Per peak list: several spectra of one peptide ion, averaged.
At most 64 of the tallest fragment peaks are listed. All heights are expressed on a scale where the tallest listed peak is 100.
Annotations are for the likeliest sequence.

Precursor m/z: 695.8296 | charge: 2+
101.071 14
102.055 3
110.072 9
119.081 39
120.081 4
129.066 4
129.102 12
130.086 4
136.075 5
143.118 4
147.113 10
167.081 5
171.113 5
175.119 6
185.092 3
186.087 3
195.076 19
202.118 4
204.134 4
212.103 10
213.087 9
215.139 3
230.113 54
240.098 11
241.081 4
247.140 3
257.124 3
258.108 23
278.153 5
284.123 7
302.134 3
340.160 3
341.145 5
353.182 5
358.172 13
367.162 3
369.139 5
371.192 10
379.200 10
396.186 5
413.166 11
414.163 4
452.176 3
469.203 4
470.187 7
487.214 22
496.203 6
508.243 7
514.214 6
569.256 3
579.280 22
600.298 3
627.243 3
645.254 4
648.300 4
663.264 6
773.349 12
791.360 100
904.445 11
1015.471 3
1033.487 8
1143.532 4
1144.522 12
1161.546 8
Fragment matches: 147.11 y(1) +K, 278.15 y(2) +M, 379.20 y(3) +T, 508.24 y(4) +E, 579.28 y(5) +A, 791.36 y(7) +PN(+0.98), 396.19 y(7)^2, 904.45 y(8) +I, 1033.49 y(9) +E, 1161.55 y(10) +Q, 230.11 b(2) +TQ, 358.17 b(3) +Q, 487.21 b(4) +E, 600.30 b(5) +I, 129.10 y(1)-H2O, 130.09 y(1)-NH3, 773.35 y(7)-H2O, 1015.47 y(9)-H2O, 1143.53 y(10)-H2O, 1144.52 y(10)-NH3, 212.10 b(2)-H2O, 213.09 b(2)-NH3, 340.16 b(3)-H2O, 341.15 b(3)-NH3, 469.20 b(4)-H2O, 470.19 b(4)-NH3, 202.12 a(2), 240.10 internal QE-H2O, 257.12 internal QQ, 258.11 internal QE, 284.12 internal PN(+0.98)A, 302.13 internal AET, 353.18 internal QEI-H2O, 371.19 internal QEI, 413.17 internal PN(+0.98)AE, 514.21 internal PN(+0.98)AET, 645.25 internal PN(+0.98)AETM, 101.07 imm(Q), 102.06 imm(E), 414.16 internal PN(+0.98)AE M+1
Matches:
#1 TQQEIPN(+0.98)AETMK, very strong, 99%
Modified residues: deamidation on N7; Elemental formula: C57H95N15O23S; Monoisotopic mass: 1389.6446 Da; From protein: Uridine phosphorylase (udp, P12758); Location: 224-235; Species: Escherichia coli; Order taken from the database: T1-Q2, P6-N7

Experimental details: The specimen is from Escherichia coli. Ion dissociation was performed by HCD.